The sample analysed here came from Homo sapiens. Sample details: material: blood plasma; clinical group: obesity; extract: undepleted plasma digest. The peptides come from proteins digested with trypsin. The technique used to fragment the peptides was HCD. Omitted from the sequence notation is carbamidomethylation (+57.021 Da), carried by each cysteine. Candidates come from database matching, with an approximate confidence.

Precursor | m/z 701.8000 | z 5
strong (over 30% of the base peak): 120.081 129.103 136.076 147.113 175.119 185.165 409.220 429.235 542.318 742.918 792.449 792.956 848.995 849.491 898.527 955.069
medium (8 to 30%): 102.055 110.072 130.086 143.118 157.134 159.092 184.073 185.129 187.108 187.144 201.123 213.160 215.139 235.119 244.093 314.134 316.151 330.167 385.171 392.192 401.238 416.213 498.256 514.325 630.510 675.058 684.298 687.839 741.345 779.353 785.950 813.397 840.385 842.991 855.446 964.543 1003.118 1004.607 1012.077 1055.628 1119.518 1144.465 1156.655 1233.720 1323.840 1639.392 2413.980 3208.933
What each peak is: y1 +K = 147.113, y9 = 1156.655, y12 2+ +NTI = 742.918, y13 2+ +V = 792.449, y14 2+ +L = 848.995, y15 2+ +V = 898.527, y16 2+ +L = 955.069, y17 2+ +V = 1004.607, b2 +IT = 215.139, b3 +D = 330.167, b4 +V = 429.235, b5 +I = 542.318, b8 +PSE = 855.446, y1-H2O = 129.103, y1-NH3 = 130.086, a2 = 187.144, a4 = 401.238, a5 = 514.325, int. AI-CO = 157.134, int. AI = 185.129, int. VI-CO = 185.165, int. TV = 201.123, int. VI = 213.160, int. PSE = 314.134, int. TDV = 316.151, int. PSEA = 385.171, int. PSEAI = 498.256, imm E = 102.055, imm F = 120.081, imm Y = 136.076, imm W = 159.092, y13 2+ isotope = 792.956, y14 2+ isotope = 849.491
Proposed peptides:
#1 ITDVIPSEAIN(+0.98)ELTVLVLVNTIYFKGLWKSK, medium
#2 ITDVIPSEAINELTVLVLVNTIYFKGLWKSK picked at isotope +1, very low
Protein: Antithrombin-III (SERPINC1, P01008); Species: Homo sapiens; Precursor neutral mass: 3503.964 Da